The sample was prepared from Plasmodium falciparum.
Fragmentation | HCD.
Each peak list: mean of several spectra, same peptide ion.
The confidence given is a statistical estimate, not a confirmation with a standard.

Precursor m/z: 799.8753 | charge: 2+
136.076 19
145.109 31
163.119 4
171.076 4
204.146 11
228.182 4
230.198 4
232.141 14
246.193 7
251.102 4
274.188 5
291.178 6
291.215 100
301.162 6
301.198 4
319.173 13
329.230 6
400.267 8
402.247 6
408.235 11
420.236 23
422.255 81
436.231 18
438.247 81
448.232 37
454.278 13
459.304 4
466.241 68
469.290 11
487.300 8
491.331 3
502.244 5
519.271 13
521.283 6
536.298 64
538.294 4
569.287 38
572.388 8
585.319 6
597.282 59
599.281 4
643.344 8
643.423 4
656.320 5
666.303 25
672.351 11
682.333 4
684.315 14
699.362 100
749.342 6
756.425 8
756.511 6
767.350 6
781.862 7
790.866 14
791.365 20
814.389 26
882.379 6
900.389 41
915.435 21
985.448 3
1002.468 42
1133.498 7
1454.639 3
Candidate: [iTRAQ4plex]-SSFMSTDYNMK[iTRAQ4plex] [99%]
Modifications: an iTRAQ 4-plex tag on the N-terminus and an iTRAQ 4-plex tag on K11; Elemental formula: C63[13C]6H107N15[15N]2O22S2; Matched intensity: 81%; Cleavages seen: 10 of 10; Residues whose order the peaks leave open: none
Peak annotations: immonium Y = 136.08 | intact tag = 145.11 | a1 = 204.15 | b1 = 232.14 | y1-17 = 274.19 | a2 = 291.18 | y1 = 291.22 | b2-18 = 301.16 | b2 = 319.17 | y2 = 422.26 | a3 = 438.25 | b3-18 = 448.23 | b3 = 466.24 | y3-17 = 519.27 | y3 = 536.30 | a4 = 569.29 | b4 = 597.28 | a5 = 656.32 | b5-18 = 666.30 | y4-17 = 682.33 | b5 = 684.32 | y4 = 699.36 | b6-18 = 767.35 | precursor-18^2 = 790.87 | precursor-17^2 = 791.37 | y5 = 814.39 | b7-18 = 882.38 | b7 = 900.39 | y6 = 915.44 | y7-17 = 985.45 | y7 = 1002.47 | y8 = 1133.50